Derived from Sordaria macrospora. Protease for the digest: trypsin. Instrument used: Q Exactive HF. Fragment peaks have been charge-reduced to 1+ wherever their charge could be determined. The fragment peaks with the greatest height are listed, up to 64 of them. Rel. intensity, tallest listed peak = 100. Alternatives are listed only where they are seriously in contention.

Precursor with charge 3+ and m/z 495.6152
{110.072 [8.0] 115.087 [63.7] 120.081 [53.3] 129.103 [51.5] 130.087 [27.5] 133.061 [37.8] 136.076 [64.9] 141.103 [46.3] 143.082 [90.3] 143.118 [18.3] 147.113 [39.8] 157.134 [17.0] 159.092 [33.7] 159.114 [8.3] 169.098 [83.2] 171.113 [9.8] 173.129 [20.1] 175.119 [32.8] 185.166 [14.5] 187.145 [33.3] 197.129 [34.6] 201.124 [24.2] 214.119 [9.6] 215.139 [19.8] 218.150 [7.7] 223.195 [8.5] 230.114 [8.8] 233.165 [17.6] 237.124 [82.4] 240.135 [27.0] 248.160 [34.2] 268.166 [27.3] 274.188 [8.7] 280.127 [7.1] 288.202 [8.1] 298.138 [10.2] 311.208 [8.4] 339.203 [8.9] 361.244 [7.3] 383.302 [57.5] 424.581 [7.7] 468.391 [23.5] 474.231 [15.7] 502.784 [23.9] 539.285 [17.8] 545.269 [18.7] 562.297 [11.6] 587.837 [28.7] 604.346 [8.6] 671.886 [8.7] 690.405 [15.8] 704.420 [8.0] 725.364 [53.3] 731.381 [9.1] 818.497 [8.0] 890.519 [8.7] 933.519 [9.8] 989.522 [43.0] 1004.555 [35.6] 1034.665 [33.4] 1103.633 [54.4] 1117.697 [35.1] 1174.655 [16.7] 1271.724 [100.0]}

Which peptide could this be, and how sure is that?
AAAPAVADKETVLTK, probability 99%

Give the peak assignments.
115.087: a2, 129.103: y1-H2O, 130.087: y1-NH3, 143.082: b2, 147.113: y1, 214.119: b3, 240.135: int. AAP, 248.160: y2, 268.166: int. PAV, 339.203: int. APAV, 361.244: y3, 424.581: y12+++, 502.784: y9++, 587.837: y11++, 671.886: y13++, 690.405: y6, 818.497: y7, 933.519: y8, 1004.555: y9, 1103.633: y10, 1174.655: y11, 1271.724: y12